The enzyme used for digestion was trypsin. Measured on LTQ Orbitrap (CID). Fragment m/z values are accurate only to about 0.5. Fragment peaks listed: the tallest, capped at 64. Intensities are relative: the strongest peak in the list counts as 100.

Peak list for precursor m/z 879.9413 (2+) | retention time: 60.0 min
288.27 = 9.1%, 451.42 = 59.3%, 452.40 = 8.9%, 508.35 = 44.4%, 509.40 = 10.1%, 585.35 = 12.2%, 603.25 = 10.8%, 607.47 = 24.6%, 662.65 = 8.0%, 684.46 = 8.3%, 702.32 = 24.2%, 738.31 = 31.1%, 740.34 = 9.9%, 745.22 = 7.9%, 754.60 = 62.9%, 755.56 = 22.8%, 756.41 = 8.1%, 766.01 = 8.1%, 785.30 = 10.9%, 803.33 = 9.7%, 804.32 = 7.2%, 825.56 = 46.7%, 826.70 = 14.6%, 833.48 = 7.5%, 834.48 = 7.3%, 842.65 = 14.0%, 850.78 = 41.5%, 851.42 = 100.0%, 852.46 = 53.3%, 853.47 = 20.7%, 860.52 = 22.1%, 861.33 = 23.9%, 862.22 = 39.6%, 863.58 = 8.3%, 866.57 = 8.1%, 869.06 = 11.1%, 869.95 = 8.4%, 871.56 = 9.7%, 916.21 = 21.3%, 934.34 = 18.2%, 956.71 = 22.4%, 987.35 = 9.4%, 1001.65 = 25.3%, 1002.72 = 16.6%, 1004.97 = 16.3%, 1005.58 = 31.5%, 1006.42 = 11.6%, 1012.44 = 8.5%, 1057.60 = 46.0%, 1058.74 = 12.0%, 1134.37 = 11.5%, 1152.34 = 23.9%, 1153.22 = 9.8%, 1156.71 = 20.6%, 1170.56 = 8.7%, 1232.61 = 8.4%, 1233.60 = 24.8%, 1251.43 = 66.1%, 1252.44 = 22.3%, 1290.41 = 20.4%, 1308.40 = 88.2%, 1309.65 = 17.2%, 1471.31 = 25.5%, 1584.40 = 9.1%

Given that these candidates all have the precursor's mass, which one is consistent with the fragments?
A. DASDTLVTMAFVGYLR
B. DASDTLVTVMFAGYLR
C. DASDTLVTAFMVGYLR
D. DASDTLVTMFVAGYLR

(A)
Matched fragment ions of the b and y series: 19 for A, 13 for B, 16 for C and 15 for D.

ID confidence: almost certain, 99%
Annotation: 288.27 [y2], 451.42 [y3], 452.40 [y3 isotope], 508.35 [y4], 509.40 [y4 isotope], 585.35 [b6-H2O], 603.25 [b6], 607.47 [y5], 684.46 [b7-H2O], 702.32 [b7], 754.60 [y6], 755.56 [y6 isotope], 785.30 [b8-H2O], 803.33 [b8], 825.56 [y7], 826.70 [y7 isotope], 934.34 [b9], 956.71 [y8], 987.35 [b10-H2O], 1005.58 [b10], 1006.42 [b10 isotope], 1057.60 [y9], 1058.74 [y9 isotope], 1156.71 [y10], 1233.60 [b12-H2O], 1251.43 [b12], 1252.44 [b12 isotope]